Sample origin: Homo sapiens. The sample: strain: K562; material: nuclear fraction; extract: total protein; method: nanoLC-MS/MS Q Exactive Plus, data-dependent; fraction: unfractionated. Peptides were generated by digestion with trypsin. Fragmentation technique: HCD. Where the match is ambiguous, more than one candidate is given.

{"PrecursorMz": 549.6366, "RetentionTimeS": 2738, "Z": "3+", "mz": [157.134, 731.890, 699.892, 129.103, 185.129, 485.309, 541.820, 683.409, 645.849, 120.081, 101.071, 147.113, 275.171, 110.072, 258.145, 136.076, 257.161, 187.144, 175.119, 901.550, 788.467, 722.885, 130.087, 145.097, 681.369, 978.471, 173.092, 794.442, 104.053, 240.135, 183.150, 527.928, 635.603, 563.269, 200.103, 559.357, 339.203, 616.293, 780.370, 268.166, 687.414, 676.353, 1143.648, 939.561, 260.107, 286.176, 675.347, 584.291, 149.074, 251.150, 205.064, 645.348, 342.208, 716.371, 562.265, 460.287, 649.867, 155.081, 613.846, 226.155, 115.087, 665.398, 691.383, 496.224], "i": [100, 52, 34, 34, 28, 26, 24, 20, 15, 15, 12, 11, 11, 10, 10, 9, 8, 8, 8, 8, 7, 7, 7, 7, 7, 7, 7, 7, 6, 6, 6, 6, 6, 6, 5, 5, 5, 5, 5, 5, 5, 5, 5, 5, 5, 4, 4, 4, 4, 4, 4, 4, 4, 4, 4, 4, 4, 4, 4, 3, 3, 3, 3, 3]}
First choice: AITAM(+15.99)GFKQPTPIQK
Reliability: secure
Next best: none found
PTMs: oxidation on M5; Chemical formula: C74H123N19O21S; Theoretical neutral mass: 1645.8862 Da; Precursor error: +1.1 ppm; Organism: Homo sapiens; Observed mass: 1645.888 Da
Interpreted peaks:
  157.13 a2+
  731.89 y13++
  699.89 y13-CH4SO++
  129.10 y1-H2O+
  185.13 b2+
  485.31 y4+
  683.41 y6+
  645.85 y11++
  120.08 immonium F
  101.07 immonium Q
  147.11 y1+
  275.17 y2+
  258.15 y2-NH3+
  257.16 y2-H2O+
  722.89 y13-H2O++
  130.09 y1-NH3+
  145.10 int TA-CO
  681.37 y12++
  173.09 int TA
  794.44 y7-NH3+
  104.05 immonium M
  339.20 b4-H2O+
  268.17 b3-H2O+
  1143.65 y10+
  939.56 y8+
  286.18 b3+
  205.06 int M(+15.99)G
  342.21 y6++
  155.08 int TA-H2O
  613.85 y11-CH4SO++
  665.40 y6-H2O+